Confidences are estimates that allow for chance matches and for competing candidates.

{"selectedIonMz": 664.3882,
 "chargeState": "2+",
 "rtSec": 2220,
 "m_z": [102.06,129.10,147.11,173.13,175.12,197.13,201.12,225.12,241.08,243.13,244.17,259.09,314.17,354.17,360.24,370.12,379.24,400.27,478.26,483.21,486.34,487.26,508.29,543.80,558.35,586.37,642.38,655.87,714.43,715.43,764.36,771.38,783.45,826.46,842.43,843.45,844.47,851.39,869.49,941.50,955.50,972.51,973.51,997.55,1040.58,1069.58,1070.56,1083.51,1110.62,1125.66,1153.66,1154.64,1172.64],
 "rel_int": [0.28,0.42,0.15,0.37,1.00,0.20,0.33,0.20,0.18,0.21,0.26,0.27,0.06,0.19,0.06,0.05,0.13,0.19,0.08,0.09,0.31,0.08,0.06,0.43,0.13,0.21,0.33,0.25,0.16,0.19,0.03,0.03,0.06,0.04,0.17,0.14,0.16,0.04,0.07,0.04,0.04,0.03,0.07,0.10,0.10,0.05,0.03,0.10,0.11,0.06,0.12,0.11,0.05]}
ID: TVIQERDVVIR (prob. 99%)
Elemental formula: C57H102N18O18 | Matched intensity: 41% | Bond coverage: 6 of 10 | Taxon: Mus musculus | Order not fixed by the main ion series: T1-V2, I3-E5, R6-D7
Fragment assignments:
102.06 immonium E
173.13 a2
175.12 y1
201.12 b2
314.17 int DVV
379.24 y6++
486.34 y4
655.87 precursor-NH3++
842.43 b7
869.49 y7-NH3
941.50 b8
997.55 y8-NH3
1040.58 b9
1110.62 y9-NH3
1125.66 a10
1153.66 b10

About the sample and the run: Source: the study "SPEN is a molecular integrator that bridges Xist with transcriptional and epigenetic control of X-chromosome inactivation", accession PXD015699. The sample was taken from Mus musculus. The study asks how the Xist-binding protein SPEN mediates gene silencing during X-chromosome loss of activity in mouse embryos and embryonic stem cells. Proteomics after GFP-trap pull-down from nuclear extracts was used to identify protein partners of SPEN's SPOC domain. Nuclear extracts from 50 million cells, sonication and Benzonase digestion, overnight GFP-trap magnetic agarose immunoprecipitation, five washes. Sample conditions: material: nuclear extract; extract: GFP-trap immunoprecipitate. Peptides were produced with trypsin as the protease. Fragmentation was carried out by HCD, with Q Exactive HF-X as the instrument.